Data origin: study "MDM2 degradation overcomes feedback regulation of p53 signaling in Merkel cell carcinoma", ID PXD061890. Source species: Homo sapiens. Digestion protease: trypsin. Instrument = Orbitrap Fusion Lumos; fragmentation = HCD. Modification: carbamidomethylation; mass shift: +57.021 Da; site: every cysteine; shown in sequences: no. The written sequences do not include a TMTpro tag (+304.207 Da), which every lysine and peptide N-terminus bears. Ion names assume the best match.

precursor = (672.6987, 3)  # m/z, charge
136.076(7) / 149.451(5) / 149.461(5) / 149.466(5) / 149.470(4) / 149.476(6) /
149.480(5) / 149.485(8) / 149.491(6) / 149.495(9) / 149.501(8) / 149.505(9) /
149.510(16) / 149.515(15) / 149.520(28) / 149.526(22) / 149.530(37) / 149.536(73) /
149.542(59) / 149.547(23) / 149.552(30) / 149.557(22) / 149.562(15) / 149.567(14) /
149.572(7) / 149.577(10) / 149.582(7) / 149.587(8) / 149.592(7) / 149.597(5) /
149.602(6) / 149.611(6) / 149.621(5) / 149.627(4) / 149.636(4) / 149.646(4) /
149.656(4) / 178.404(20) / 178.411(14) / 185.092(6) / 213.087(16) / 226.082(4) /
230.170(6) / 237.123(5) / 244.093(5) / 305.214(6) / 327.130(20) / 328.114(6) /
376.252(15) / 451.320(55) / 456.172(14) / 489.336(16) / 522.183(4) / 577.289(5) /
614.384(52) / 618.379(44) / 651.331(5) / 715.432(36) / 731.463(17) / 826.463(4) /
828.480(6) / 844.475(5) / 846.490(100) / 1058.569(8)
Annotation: 451.32 (y1); 614.38 (y2); 715.43 (y3); 844.48 (y4); 376.25 (b1); 489.34 (b2); 618.38 (b3); 731.46 (b4); 846.49 (b5); 1058.57 (b7); 826.46 (y4-H2O); 577.29 (y7-NH3^2); 828.48 (b5-H2O); 327.13 (internal PDN); 328.11 (internal DPD); 456.17 (internal PDNE); 136.08 (imm. Y); 305.21 (intact tag)
Top candidate: ALELDPDNETYK (confidence 0.99)
Molecular formula: C77[13C]14H144N16[15N]4O30
Calculated monoisotopic mass: 2015.0708 Da
Intensity explained: 41%
Bonds covered: 10 of 11
Protein match: Small glutamine-rich tetratricopeptide repeat-containing protein alpha (SGTA, O43765)
Residues: 185-196
Species: Homo sapiens